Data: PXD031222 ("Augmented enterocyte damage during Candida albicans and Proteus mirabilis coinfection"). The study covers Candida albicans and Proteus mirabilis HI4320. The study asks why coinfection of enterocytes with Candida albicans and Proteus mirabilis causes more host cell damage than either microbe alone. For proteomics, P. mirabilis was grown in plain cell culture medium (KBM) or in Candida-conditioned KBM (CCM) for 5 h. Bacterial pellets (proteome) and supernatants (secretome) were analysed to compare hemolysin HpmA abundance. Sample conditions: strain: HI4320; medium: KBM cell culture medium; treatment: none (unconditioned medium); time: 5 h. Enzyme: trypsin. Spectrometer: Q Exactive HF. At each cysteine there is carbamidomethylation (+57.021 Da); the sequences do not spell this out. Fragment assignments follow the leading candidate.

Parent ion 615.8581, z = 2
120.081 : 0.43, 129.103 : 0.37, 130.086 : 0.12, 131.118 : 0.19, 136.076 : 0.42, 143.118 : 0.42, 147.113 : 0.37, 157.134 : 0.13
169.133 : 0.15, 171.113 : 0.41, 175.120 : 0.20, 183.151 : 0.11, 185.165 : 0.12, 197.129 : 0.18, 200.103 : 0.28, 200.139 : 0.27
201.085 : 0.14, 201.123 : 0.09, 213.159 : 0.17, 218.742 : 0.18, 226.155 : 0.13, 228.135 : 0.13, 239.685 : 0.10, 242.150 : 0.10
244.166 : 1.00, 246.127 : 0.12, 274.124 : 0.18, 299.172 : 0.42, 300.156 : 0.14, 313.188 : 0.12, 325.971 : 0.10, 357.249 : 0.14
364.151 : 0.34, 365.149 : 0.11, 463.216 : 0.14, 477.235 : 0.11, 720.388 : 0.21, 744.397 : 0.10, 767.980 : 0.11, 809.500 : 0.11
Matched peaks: [(147.113, "y1"), (244.166, "y2"), (357.249, "y3"), (720.388, "y6"), (171.113, "b2"), (299.172, "b3"), (129.103, "y1-H2O"), (130.086, "y1-NH3"), (226.155, "y2-H2O"), (143.118, "a2"), (185.165, "internal-LV-CO"), (200.103, "internal-AQ"), (201.085, "internal-AE"), (213.159, "internal-LV"), (242.150, "internal-QL"), (300.156, "internal-VAE"), (313.188, "internal-AQL"), (364.151, "internal-AEY"), (463.216, "internal-VAEY"), (477.235, "internal-AEYL"), (136.076, "imm(Y)")]
Top candidate: VAQLVAEYLPK
Conf.: 99%
Precursor error: -0.3 ppm
Matched intensity: 66%
Protein: Ribosomal RNA large subunit methyltransferase A (rrmA, B4EYJ4)
Protein's organism: Proteus mirabilis